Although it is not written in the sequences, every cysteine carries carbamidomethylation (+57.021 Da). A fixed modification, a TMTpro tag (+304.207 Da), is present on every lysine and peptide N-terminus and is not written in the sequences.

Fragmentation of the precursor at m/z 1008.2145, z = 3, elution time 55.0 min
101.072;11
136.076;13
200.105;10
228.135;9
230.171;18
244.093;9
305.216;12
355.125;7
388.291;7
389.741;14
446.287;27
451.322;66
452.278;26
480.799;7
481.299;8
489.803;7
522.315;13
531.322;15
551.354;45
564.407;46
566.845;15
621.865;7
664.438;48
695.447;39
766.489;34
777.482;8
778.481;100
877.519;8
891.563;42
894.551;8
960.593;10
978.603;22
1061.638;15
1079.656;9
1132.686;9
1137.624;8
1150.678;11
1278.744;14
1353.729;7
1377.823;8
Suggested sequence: FVLNLSTAQVEYSEDQQAMLK (99%)
Modified residues: only the fixed ones
Elemental formula: C122[13C]14H218N28[15N]4O42S
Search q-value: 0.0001
Protein match: Kinesin-like protein KIF1A (Kif1a, P33173)
Order not shown by the fragments: E11-E14, D15-Q16
Identified fragments: 101.072 is Imm-Q | 136.076 is Imm-Y | 200.105 is int(AQ) | 228.135 is int(LN) | 244.093 is int(DQ) | 305.216 is tag ion | 451.322 is y1 | 452.278 is b1 | 551.354 is b2 | 564.407 is y2 | 664.438 is b3 | 695.447 is y3 | 766.489 is y4 | 778.481 is b4 | 877.519 is y5-NH3 | 891.563 is b5 | 894.551 is y5 | 960.593 is b6-H2O | 978.603 is b6 | 1061.638 is b7-H2O | 1079.656 is b7 | 1132.686 is b8-H2O | 1137.624 is y7 | 1150.678 is b8 | 1278.744 is b9 | 1377.823 is b10

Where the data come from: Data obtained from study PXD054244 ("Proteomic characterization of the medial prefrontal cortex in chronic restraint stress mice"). The sample is from Mus musculus. The sample: material: medial prefrontal cortex. Digestion enzyme: trypsin. The peptides were measured on Orbitrap Fusion Lumos.